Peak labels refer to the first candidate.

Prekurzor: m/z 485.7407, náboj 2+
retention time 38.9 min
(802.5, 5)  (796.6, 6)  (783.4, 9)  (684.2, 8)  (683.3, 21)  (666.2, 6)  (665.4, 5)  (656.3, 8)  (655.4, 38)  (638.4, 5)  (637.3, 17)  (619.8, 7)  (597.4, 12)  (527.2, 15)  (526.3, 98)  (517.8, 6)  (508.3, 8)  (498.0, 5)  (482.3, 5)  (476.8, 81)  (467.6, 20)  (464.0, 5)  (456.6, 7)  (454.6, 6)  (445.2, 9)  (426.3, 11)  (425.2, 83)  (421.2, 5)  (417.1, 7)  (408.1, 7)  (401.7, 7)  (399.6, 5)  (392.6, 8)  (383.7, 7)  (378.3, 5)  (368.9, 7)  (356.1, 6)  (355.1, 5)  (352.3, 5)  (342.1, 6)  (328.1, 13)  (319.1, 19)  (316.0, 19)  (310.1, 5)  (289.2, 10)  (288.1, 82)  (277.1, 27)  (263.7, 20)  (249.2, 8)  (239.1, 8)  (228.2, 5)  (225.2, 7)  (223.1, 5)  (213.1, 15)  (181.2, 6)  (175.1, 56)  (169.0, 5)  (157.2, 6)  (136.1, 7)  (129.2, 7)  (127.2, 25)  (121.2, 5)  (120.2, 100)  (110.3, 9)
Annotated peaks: 175.1 = y1, 425.2 = y3, 526.3 = y4, 263.7 = y4²⁺, 655.4 = y5, 328.1 = y5²⁺, 401.7 = y6²⁺, 169.0 = b2, 316.0 = b3, 445.2 = b4, 683.3 = b6, 508.3 = y4-H2O, 637.3 = y5-H2O, 319.1 = y5-H2O²⁺, 666.2 = b6-NH3, 417.1 = a4, 288.1 = y2 or a3, 476.8 = parent-H2O²⁺, 120.2 = Imm-F, 426.3 = y3 13C, 527.2 = y4 13C, 656.3 = y5 13C, 684.2 = b6 13C
Matches:
1. [Gln->pyro-Glu]-QGFETHLR [confident]
Mass error: +0.0 ppm
Matched intensity: 69%
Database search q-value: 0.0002
Species: Methylorubrum extorquens
Neutral mass: 969.467 Da
Stretches of unproven order: Q1-G2

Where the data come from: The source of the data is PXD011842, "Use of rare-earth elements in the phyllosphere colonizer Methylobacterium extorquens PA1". The sample was obtained from Methylorubrum extorquens PA1. The protease here was trypsin. MS2 spectra: HCD, acquired on Orbitrap Fusion. Fragment masses are of low resolution, good to about 0.5 m/z.